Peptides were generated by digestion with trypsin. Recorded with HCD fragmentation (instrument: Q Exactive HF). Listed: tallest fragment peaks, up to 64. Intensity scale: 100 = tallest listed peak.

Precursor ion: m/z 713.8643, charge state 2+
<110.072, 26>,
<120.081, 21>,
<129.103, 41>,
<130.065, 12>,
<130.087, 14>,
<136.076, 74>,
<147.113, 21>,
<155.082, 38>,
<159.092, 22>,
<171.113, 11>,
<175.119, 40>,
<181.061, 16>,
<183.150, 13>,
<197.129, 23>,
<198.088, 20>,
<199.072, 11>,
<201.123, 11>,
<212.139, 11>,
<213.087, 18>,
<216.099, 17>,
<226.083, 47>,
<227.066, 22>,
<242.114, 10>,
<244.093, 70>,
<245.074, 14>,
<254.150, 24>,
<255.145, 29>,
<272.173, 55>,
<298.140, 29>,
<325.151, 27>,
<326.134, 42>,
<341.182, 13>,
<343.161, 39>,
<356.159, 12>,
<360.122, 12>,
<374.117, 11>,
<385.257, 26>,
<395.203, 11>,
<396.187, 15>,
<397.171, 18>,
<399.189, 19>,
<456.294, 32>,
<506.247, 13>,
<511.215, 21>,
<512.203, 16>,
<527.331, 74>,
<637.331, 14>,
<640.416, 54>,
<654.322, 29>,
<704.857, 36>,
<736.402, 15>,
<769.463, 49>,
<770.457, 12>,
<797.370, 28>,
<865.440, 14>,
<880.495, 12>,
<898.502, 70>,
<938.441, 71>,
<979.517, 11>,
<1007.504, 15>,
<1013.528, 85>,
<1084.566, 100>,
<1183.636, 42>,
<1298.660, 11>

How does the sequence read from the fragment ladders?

Precursor at m/z 713.8643 and 2+, hence neutral mass 1425.714 Da.

Start at 19.018 (water plus a proton) and follow the y series from the C-terminus:
y1 175.119: +156.101 = R
y2 272.173: +97.054 = P
y3 385.257: +113.084 = L/I
y4 456.294: +71.037 = A
y5 527.331: +71.037 = A
y6 640.416: +113.085 = L/I
y7 769.463: +129.047 = E
y8 898.502: +129.039 = E
y9 1013.528: +115.026 = D
y10 1084.566: +71.038 = A
y11 1183.636: +99.070 = V
y12 1298.660: +115.024 = D
Remainder from the last y ion to MH+: 128.06 = Q

Take a proton (1.007) as the start and read the b series from the N-terminus:
b2 244.093: +243.086 = possibly D + Q, or E + N, or G + W
b3 343.161: +99.068 = V

Assigned peptide QDVADEEIAALPR, theoretical mass 1425.710 Da. Telling L from I takes more than these masses.

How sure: confident, 99%
Fragment annotation:
mz,ion
175.12,y1
272.17,y2
385.26,y3
456.29,y4
527.33,y5
640.42,y6
769.46,y7
898.50,y8
1013.53,y9
1084.57,y10
1183.64,y11
1298.66,y12
244.09,b2
343.16,b3
255.15,y2-NH3
880.50,y8-H2O
226.08,b2-H2O
227.07,b2-NH3
325.15,b3-H2O
326.13,b3-NH3
396.19,b4-H2O
397.17,b4-NH3
511.22,b5-H2O
512.20,b5-NH3
216.10,a2
704.86,precursor-H2O^2
171.11,VA internal
374.12,DEE internal